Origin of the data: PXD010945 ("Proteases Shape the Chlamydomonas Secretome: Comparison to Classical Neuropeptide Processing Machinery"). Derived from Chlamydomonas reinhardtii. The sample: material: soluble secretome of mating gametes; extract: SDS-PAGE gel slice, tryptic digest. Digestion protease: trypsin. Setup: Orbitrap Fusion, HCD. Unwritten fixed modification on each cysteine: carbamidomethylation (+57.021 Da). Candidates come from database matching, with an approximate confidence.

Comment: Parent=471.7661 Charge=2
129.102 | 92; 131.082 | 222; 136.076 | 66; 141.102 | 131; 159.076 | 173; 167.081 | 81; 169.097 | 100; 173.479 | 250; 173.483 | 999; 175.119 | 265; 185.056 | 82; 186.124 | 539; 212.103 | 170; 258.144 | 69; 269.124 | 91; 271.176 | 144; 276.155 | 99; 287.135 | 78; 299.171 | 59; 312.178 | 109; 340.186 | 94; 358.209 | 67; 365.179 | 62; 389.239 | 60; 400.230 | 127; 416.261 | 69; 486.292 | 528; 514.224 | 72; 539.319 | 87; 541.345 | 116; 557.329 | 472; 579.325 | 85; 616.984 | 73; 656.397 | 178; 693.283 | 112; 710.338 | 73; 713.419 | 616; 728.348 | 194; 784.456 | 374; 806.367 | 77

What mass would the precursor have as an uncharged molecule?
941.518 Da, the result of (m/z minus 1.00728) times 2.

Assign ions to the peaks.
276.155 (y2+ +EK), 389.239 (y3+ +L), 486.292 (y4+ +P), 557.329 (y5+ +A), 656.397 (y6+ +V), 713.419 (y7+ +G), 784.456 (y8+ +A), 159.076 (b2+ +AS), 287.135 (b4+ +AG), 129.102 (y1-H2O+), 258.144 (y2-H2O+), 539.319 (y5-H2O+), 212.103 (b3-H2O+), 269.124 (b4-H2O+), 131.082 (a2+), 141.102 (internal-AP-CO), 169.097 (internal-AP), 299.171 (internal-AGVA), 340.186 (internal-PLE)

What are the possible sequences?
* ASAGVAPLEK (confident, 99%)

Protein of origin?
DJ-1/PfpI domain-containing protein (CHLRE_01g056331v5, A0A2K3E8F4), residues 2 to 11.

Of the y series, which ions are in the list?
y2, y3, y4, y5, y6, y7 and y8.

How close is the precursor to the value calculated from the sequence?
The calculated m/z is 471.7664, so the error is -0.6 ppm.